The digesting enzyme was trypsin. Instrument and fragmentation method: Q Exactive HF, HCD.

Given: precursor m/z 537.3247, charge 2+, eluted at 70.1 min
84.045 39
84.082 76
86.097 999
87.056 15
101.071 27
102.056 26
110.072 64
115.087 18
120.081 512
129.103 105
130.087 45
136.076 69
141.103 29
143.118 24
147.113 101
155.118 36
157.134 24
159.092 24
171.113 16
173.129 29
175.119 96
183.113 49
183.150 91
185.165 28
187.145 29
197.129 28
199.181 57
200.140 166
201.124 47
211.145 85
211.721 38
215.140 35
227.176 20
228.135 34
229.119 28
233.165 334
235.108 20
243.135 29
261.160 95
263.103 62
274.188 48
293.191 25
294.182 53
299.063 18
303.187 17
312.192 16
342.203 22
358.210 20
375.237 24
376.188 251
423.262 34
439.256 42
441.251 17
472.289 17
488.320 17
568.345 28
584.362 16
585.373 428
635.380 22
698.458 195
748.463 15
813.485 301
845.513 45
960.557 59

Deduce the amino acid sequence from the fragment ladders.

With m/z 537.3247 and charge 2+, the precursor has a neutral mass of 1072.635 Da.

y ladder, read from the C-terminal end, beginning with water plus a proton (19.018):
y1 175.119: +156.101 = R
y2 274.188: +99.069 = V
y3 375.237: +101.049 = T
y4 488.320: +113.083 = L/I
y5 585.373: +97.053 = P
y6 698.458: +113.085 = L/I
y7 813.485: +115.027 = D
y8 960.557: +147.072 = F
Whole peptide (MH+) minus the last y ion: 113.09 = L/I

The b series goes from the N-terminus, and its starting value is a proton (1.007):
b2 261.160: +260.153 = a gap (could be F + L/I, in either order)
b3 376.188: +115.028 = D

The matched sequence, LFDLPLTVR, has a theoretical mass of 1072.628 Da. The ladders do not distinguish L from I.

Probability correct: 99%
Peaks accounted for: [(175.12, "y_1"), (274.19, "y_2"), (375.24, "y_3"), (488.32, "y_4"), (585.37, "y_5"), (293.19, "y_5++"), (698.46, "y_6"), (813.49, "y_7"), (960.56, "y_8"), (261.16, "b_2"), (376.19, "b_3"), (358.21, "y_3-NH3"), (568.35, "y_5-NH3"), (233.17, "a_2"), (173.13, "internal-TV-CO"), (183.11, "internal-TV-H2O"), (183.15, "internal-LP-CO"), (187.15, "internal-LT-CO"), (197.13, "internal-LT-H2O"), (201.12, "internal-TV"), (211.15, "internal-LP"), (215.14, "internal-LT"), (229.12, "internal-DL"), (235.11, "internal-FD-CO"), (263.10, "internal-FD"), (294.18, "internal-PLT-H2O"), (312.19, "internal-PLT"), (439.26, "internal-DLPL"), (86.10, "Imm-L/I"), (120.08, "Imm-F")]